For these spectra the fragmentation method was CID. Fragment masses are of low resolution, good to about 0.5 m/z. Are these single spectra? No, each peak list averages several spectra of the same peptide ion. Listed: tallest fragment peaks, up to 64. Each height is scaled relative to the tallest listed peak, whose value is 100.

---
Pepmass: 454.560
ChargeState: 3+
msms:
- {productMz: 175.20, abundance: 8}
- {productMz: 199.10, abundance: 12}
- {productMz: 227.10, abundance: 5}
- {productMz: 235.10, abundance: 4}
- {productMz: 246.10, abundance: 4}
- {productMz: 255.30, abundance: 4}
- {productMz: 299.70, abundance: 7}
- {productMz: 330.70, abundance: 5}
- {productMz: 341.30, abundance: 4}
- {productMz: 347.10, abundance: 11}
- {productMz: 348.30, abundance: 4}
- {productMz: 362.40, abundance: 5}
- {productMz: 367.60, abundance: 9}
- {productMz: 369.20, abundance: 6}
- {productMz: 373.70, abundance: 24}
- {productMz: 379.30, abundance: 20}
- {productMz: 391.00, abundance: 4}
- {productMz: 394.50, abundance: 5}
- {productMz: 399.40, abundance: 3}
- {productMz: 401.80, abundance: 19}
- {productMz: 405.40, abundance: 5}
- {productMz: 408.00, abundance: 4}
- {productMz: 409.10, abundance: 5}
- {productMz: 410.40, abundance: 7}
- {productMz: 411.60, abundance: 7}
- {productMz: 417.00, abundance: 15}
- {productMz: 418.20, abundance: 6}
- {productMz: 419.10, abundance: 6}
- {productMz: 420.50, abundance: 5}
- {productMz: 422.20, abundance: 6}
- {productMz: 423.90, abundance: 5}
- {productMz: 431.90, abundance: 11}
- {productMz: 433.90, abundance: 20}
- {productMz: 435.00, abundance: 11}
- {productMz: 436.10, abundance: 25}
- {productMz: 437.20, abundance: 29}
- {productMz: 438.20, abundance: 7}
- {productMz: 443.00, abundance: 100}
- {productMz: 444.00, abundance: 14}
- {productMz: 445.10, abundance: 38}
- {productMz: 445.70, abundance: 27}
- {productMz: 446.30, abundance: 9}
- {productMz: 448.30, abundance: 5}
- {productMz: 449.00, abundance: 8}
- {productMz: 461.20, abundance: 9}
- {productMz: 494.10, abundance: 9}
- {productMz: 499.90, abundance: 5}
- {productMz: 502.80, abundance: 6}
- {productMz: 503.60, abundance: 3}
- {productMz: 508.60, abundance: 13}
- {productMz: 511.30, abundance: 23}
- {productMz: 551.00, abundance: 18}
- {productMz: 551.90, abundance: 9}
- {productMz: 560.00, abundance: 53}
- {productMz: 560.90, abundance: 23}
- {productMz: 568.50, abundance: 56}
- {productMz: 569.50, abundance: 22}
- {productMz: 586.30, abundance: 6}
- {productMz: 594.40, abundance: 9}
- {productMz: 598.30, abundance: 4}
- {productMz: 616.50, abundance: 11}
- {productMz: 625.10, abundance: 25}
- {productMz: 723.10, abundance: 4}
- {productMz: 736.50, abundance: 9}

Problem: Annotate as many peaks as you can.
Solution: y8^2 at 443.00 | y10^2 at 568.50 | y11^2 at 625.10 | y9^2 at 511.30 | y10^3 at 379.30 | y11^3 at 417.00 | b9^2 at 508.60 | a2 at 199.10 | y3 at 347.10 | y4 at 461.20 | b11^2 at 594.40 | y1 at 175.20 | b2 at 227.10 | y5 at 598.30

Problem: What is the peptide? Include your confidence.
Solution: ILNHATNHNGDR
Probability correct: 0.99

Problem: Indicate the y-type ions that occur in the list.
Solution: y1, y3, y4, y5, y8, y9, y10 and y11.

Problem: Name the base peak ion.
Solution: You are looking at y8^2 at m/z 443.00, which corresponds to the last 8 residues (ATNHNGDR), charge 2+.

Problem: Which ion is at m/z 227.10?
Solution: For m/z 227.10, the assignment is b2: the first 2 residues (IL), charge 1+.